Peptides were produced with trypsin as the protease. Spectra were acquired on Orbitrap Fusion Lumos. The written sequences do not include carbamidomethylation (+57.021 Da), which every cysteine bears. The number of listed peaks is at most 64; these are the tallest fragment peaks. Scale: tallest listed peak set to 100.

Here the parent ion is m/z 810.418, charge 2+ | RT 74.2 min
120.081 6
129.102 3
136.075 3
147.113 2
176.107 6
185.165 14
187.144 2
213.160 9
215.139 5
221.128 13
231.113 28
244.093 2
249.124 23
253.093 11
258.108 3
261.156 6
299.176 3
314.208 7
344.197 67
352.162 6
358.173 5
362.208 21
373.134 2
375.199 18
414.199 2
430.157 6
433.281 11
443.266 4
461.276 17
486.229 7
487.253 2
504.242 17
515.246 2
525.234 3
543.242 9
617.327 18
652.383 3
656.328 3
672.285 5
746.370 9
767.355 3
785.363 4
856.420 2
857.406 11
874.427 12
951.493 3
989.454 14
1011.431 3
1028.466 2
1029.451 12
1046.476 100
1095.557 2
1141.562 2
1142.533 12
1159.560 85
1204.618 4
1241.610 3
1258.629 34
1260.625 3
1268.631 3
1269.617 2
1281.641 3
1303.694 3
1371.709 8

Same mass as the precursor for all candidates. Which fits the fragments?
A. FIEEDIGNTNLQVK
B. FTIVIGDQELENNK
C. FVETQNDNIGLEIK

B, FTIVIGDQELENNK. Series b and y, matched ions: 2 for A, 15 for B and 1 for C.

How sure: firm
Fragment matches: 147.113 y_1, 261.156 y_2, 375.199 y_3, 504.242 y_4, 617.327 y_5, 746.370 y_6, 874.427 y_7, 989.454 y_8, 1046.476 y_9, 1159.560 y_10, 1258.629 y_11, 1371.709 y_12, 249.124 b_2, 362.208 b_3, 461.276 b_4, 129.102 y_1-H2O, 358.173 y_3-NH3, 486.229 y_4-H2O, 856.420 y_7-H2O, 857.406 y_7-NH3, 1028.466 y_9-H2O, 1029.451 y_9-NH3, 1142.533 y_10-NH3, 1241.610 y_11-NH3, 231.113 b_2-H2O, 344.197 b_3-H2O, 443.266 b_4-H2O, 221.128 a_2, 433.281 a_4, 185.165 internal IV-CO, 187.144 internal TI-CO, 213.160 internal IV, 215.139 internal TI, 244.093 internal DQ, 258.108 internal QE, 314.208 internal TIV, 373.134 internal DQE, 414.199 internal IGDQ, 430.157 internal GDQE, 120.081 F immonium